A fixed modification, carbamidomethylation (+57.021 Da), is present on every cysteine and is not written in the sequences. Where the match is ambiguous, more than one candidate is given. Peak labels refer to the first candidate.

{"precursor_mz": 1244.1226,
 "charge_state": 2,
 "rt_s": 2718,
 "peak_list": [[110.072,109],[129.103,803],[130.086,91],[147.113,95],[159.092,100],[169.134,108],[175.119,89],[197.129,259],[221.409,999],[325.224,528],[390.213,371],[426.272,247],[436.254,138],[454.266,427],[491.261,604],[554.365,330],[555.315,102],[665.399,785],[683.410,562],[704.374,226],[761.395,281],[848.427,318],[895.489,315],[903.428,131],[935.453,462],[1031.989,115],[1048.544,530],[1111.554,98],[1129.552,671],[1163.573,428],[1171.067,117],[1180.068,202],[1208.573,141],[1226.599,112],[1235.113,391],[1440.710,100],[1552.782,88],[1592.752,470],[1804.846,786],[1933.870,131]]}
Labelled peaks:
y1-H2O: 129.103
y1-NH3: 130.086
y1: 147.113
imm. W: 159.092
PV-CO internal: 169.134
PV internal: 197.129
PVK internal: 325.224
y3: 390.213
b4: 426.272
PVKE internal: 454.266
y4: 491.261
b5: 554.365
b6-H2O: 665.399
b6: 683.410
y7: 704.374
y8: 761.395
y9: 848.427
b8: 895.489
y10: 935.453
y11: 1048.544
b10: 1111.554
y22++: 1129.552
y12: 1163.573
b23++: 1171.067
y23++: 1180.068
b11-NH3: 1208.573
precursor-H2O++: 1235.113
b14: 1552.782
y16: 1592.752
y18: 1804.846
y19: 1933.870
Proposed sequence: KTPVKEPN(+0.98)SENVDISSGGGVTGWK, probability 99%
Chemical formula: C107H171N29O39
Observed mass: 2486.231 Da

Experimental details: This one is from Homo sapiens. Sample conditions: material: kidney tissue; method: LC-MS/MS, Q Exactive HF. The digesting enzyme was trypsin. Peptide fragmentation: HCD.